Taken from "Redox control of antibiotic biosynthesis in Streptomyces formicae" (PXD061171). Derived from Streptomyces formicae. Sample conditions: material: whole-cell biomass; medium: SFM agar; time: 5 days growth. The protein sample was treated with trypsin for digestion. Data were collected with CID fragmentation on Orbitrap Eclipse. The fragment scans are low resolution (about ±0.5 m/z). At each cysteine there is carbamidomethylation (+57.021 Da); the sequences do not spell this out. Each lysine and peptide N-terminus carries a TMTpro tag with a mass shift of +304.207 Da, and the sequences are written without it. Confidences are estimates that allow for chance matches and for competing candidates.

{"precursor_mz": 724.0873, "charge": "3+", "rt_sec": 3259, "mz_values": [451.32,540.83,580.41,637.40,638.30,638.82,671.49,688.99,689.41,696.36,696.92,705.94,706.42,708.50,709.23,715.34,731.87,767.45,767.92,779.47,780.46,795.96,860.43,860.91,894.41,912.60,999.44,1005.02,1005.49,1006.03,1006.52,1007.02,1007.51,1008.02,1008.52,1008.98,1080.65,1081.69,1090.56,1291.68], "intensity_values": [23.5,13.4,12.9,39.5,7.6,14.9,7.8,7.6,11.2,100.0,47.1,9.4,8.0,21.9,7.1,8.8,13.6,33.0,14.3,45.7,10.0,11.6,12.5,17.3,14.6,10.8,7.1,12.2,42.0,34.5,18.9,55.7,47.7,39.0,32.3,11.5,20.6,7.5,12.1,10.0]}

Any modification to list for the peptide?
Negative.

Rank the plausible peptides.
RPLGPSPAPVDAAGEK
Confidence: almost certain, 99%

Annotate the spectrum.
y1 = 451.32; b8++ = 540.83; y2 = 580.41; y3 = 637.40; y3 M+1 = 638.30; b10++ = 638.82; b3 = 671.49; b11++ = 696.36; y4 = 708.50; b12++ = 731.87; b13++ = 767.45; y5 = 779.47; y5 M+1 = 780.46; b14++ = 795.96; b15++ = 860.91; y6 = 894.41; b6 = 912.60; b8 = 1080.65; b8 M+1 = 1081.69; y8 = 1090.56

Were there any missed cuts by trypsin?
Missed cleavages: none.